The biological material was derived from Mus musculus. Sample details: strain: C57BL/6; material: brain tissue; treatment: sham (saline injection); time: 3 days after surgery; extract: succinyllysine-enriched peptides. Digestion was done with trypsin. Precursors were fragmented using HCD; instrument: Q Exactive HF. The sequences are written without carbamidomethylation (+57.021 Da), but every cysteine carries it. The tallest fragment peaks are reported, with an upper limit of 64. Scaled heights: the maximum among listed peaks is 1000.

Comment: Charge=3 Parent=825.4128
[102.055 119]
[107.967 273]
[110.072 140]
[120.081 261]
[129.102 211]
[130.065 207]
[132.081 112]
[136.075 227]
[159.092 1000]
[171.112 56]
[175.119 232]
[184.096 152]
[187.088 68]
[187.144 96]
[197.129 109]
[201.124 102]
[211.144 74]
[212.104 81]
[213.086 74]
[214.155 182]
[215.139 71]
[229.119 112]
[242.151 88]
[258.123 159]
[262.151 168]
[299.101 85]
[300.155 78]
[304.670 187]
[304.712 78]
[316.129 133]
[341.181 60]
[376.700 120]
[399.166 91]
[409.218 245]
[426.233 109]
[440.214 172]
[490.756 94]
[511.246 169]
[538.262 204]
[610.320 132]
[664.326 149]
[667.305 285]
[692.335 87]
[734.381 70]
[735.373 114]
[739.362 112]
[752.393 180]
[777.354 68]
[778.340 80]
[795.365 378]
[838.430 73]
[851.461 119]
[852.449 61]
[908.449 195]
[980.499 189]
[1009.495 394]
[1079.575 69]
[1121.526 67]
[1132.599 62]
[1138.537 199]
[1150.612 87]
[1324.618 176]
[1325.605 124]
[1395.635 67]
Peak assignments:
y1 +R: 175.119
y2 +S: 262.151
y3 +F: 409.218
y4 +E: 538.262
y5 +E: 667.305
y6 +Q: 795.365
y7 +L: 908.449
y8 +T: 1009.495
y9 +E: 1138.537
y10 +W: 1324.618
b2 +QL: 242.151
b5²⁺ +PNK(succ): 341.181
b6 +A: 752.393
b6²⁺: 376.700
b7 +V: 851.461
b7²⁺: 426.233
b8 +E: 980.499
b8²⁺: 490.756
b9 +V: 1079.575
b10 +A: 1150.612
y6-H2O: 777.354
y6-NH3: 778.340
b5-NH3: 664.326
b6-H2O: 734.381
b6-NH3: 735.373
b10-H2O: 1132.599
a2: 214.155
internal AV: 171.112
internal TL-CO: 187.144
internal TL-H2O: 197.129
internal VE-CO: 201.124
internal LP: 211.144
internal PN: 212.104
internal TL: 215.139
internal VE: 229.119
internal AW: 258.123
internal K(succ)A: 300.155
internal WE: 316.129
internal PNK(succ): 440.214
internal PNK(succ)AV: 610.320
internal PNK(succ)AVE: 739.362
E immonium: 102.055
F immonium: 120.081
W immonium: 159.092
Interpretation: QLPNK(succ)AVEVAWETLQEEFSR 99%
Elemental formula: C110H168N28O37
Mass error: +1.6 ppm
Share of listed intensity explained: 74%